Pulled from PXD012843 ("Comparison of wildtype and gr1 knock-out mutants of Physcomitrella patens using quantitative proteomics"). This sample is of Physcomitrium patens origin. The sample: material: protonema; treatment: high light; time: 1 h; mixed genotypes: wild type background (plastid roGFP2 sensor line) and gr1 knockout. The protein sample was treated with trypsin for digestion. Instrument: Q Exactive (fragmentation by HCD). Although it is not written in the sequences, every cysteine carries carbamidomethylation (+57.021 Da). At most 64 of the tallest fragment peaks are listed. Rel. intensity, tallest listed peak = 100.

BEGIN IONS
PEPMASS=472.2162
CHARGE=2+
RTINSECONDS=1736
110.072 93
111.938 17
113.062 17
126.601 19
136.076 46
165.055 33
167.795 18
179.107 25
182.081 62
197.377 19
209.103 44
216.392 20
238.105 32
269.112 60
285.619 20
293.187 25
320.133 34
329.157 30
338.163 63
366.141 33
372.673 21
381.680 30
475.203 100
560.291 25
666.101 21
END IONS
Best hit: HAEHISSY
Assignment confidence: 95%
Mods: none | Formula: C41H58N12O14 | Intensity explained: 68% | Backbone bonds with an ion: 4 of 7 | Observed mass: 942.418 Da
Fragment assignments:
475.203	b4
110.072	H immonium
338.163	b6^2
182.081	y1
269.112	y2
136.076	Y immonium
209.103	b2
320.133	b3-H2O
238.105	b4^2
381.680	b7^2
329.157	b6-H2O^2
372.673	b7-H2O^2